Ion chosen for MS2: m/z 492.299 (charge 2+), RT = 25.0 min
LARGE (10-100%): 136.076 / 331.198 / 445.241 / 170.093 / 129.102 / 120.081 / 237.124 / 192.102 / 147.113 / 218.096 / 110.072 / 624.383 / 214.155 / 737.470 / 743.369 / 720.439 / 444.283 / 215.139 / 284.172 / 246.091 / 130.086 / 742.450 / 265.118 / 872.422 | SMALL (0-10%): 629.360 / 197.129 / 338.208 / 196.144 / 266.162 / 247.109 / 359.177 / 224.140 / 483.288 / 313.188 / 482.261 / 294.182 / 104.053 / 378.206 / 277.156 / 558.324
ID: QIIAIPSNK (prob. 99%)
Molecular formula: C44H78N12O13 | Share of listed intensity explained: 24% | Bonds covered: 5 of 8 | Precursor neutral mass: 982.583 Da | Stretches of unproven order: Q1-I2, P6-N8
Matched peaks: 129.102 y1-H2O, 130.086 y1-NH3, 147.113 y1, 214.155 a2, 224.140 b2-H2O, 338.208 b3-NH3, 445.241 y4, 483.288 precursor-H2O++, 558.324 y5, 629.360 y6, 742.450 y7

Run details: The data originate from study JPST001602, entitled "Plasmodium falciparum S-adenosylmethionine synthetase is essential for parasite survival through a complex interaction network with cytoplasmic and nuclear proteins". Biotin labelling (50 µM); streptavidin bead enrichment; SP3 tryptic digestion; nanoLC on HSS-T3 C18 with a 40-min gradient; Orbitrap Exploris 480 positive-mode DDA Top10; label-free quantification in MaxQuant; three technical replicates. The protease used was trypsin. Fragmentation: HCD.